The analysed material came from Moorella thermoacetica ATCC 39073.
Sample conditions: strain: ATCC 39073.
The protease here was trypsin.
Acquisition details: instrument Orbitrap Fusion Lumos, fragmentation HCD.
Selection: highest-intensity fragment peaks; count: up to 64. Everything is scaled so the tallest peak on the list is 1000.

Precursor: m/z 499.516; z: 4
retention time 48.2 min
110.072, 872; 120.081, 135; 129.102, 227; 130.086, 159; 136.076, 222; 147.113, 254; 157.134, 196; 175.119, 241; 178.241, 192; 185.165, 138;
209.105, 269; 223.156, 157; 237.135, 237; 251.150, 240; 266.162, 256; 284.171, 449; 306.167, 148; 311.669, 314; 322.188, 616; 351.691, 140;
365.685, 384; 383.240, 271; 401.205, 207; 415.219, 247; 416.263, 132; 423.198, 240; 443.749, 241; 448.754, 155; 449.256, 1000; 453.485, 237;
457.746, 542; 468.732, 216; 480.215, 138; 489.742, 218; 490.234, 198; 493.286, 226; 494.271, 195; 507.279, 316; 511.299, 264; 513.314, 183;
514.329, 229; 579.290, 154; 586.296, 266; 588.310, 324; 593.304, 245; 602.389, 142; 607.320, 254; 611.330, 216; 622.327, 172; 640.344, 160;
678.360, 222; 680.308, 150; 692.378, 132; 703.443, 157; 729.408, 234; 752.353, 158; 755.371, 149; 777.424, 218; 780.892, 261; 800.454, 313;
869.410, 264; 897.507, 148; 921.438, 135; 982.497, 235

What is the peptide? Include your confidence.
LAHLGDLGHVLNDEQVHK
Est. probability: 99%

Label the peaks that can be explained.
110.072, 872 immonium H; 120.081, 135 ?; 129.102, 227 y1-H2O; 130.086, 159 y1-NH3; 136.076, 222 ?; 147.113, 254 y1; 157.134, 196 a2; 175.119, 241 ?; 178.241, 192 ?; 185.165, 138 ?;
209.105, 269 ?; 223.156, 157 ?; 237.135, 237 ?; 251.150, 240 ?; 266.162, 256 y2-H2O; 284.171, 449 y2; 306.167, 148 ?; 311.669, 314 y5-H2O^2+; 322.188, 616 b3; 351.691, 140 ?;
365.685, 384 ?; 383.240, 271 y3; 401.205, 207 ?; 415.219, 247 ?; 416.263, 132 ?; 423.198, 240 int HLGD; 443.749, 241 ?; 448.754, 155 ?; 449.256, 1000 ?; 453.485, 237 y16^4+;
457.746, 542 b9^2+; 468.732, 216 ?; 480.215, 138 ?; 489.742, 218 ?; 490.234, 198 ?; 493.286, 226 y4-H2O; 494.271, 195 y4-NH3; 507.279, 316 b10^2+; 511.299, 264 y4; 513.314, 183 ?;
514.329, 229 ?; 579.290, 154 ?; 586.296, 266 ?; 588.310, 324 ?; 593.304, 245 ?; 602.389, 142 ?; 607.320, 254 b6; 611.330, 216 ?; 622.327, 172 y5-H2O; 640.344, 160 y5;
678.360, 222 b13^2+; 680.308, 150 ?; 692.378, 132 ?; 703.443, 157 ?; 729.408, 234 ?; 752.353, 158 ?; 755.371, 149 y6; 777.424, 218 b8; 780.892, 261 y14^2+; 800.454, 313 ?;
869.410, 264 y7; 897.507, 148 ?; 921.438, 135 ?; 982.497, 235 y8